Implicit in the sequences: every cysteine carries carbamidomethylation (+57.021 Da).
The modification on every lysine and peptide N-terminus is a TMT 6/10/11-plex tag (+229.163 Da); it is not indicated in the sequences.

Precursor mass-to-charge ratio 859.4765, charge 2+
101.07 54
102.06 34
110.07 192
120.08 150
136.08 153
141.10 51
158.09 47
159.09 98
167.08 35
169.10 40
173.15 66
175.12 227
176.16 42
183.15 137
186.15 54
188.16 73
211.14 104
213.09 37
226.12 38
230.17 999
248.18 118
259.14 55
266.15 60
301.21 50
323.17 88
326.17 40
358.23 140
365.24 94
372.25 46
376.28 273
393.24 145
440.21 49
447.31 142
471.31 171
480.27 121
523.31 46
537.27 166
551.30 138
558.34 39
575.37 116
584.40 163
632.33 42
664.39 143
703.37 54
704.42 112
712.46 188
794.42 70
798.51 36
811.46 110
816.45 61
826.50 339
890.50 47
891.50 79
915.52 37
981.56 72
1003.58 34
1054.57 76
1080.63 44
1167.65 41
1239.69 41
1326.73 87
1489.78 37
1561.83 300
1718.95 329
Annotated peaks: y1 = 175.12, y8 = 794.42, y10 = 1054.57, y11 = 1167.65, b1 = 393.24, b2 = 480.27, b3 = 551.30, b4 = 664.39, b5 = 811.46, b7 = 981.56, b8 = 1080.63, y1-NH3 = 158.09, y2-NH3 = 259.14, a1 = 365.24, a3 = 523.31, immonium F = 120.08, immonium Y = 136.08, intact tag = 230.17
Candidates:
  YSALFLGVAYGATR | 99%
Modified residues: only the fixed ones
Chemical formula: C78[13C]4H125N18[15N]O21
Precursor mass error: -1.0 ppm
Explained intensity: 38%
Backbone bonds with an ion: 9 of 13
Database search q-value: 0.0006
Protein: ATP synthase F(0) complex subunit e, mitochondrial (ATP5ME, P56385)
Location: 16-29
Organism: Homo sapiens
Order not fixed by the main ion series: A9-T13

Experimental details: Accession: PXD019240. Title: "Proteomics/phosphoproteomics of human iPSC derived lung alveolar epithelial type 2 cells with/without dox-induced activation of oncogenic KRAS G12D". Derived from Homo sapiens. Enzyme: trypsin. Source instrument: Q Exactive HF-X. Fragment m/z values are singly charged equivalents where a charge could be assigned, and as recorded otherwise.